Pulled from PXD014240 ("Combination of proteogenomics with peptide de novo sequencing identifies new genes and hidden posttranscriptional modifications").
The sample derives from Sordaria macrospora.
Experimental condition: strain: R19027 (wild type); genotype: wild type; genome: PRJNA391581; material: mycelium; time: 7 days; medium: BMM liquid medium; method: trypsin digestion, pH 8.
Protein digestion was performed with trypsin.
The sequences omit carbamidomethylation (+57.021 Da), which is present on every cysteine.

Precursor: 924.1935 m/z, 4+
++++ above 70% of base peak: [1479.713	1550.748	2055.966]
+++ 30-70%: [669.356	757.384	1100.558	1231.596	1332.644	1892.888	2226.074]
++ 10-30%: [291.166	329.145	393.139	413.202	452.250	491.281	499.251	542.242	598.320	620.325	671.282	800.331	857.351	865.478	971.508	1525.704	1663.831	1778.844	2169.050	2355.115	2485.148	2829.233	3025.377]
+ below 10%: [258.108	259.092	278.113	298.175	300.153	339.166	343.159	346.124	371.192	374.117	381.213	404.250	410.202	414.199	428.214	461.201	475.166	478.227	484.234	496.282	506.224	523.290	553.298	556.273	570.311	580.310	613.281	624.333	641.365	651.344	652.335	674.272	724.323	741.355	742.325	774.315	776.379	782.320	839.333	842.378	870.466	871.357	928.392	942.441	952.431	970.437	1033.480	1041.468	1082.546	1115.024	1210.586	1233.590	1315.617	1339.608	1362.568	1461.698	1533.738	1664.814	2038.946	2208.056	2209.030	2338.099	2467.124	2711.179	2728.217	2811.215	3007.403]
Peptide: GIAEQVAPVTDEEEGLYNDIAFTMETLHESLGSK
P(correct): 98%
Next best: none close
PTMs: none
Theoretical neutral mass: 3692.7404 Da
Cleavages seen: 25 of 33
From protein: Peptidase M20 dimerisation domain-containing protein (SMACR_06937, A0A8S8ZS56)
Order not shown by the fragments: G1-E4, P8-V9, D11-E12, N18-D19, G32-K34
Fragment ions: 291.166 y3 | 404.250 y4 | 491.281 y5 | 620.325 y6 | 757.384 y7 | 870.466 y8 | 971.508 y9 | 1100.558 y10 | 1231.596 y11 | 1332.644 y12 | 1479.713 y13 | 1550.748 y14 | 1663.831 y15 | 1892.888 y17 | 2055.966 y18 | 2169.050 y19 | 2226.074 y20 | 2355.115 y21 | 2728.217 y24 | 3025.377 y27 | 371.192 b4 | 499.251 b5 | 598.320 b6 | 669.356 b7 | 865.478 b9 | 1210.586 b12 | 1525.704 b15 | 1082.546 y10-H2O | 1315.617 y12-NH3 | 1461.698 y13-H2O | 2038.946 y18-NH3 | 2208.056 y20-H2O | 2209.030 y20-NH3 | 2338.099 y21-NH3 | 2467.124 y22-NH3 | 2711.179 y24-NH3 | 3007.403 y27-H2O | 580.310 b6-H2O | 651.344 b7-H2O | 652.335 b7-NH3 | 641.365 a7 | 258.108 int(EQ) | 259.092 int(EE) | 278.113 int(YN) | 298.175 int(PVT) | 300.153 int(EGL) | 329.145 int(AEQ) | 343.159 int(NDI) | 346.124 int(TDE) | 374.117 int(DEE) | 393.139 int(YND) | 413.202 int(PVTD) | 414.199 int(NDIA) | 428.214 int(AEQV) | 475.166 int(TDEE) | 506.224 int(LYND) | 542.242 int(PVTDE)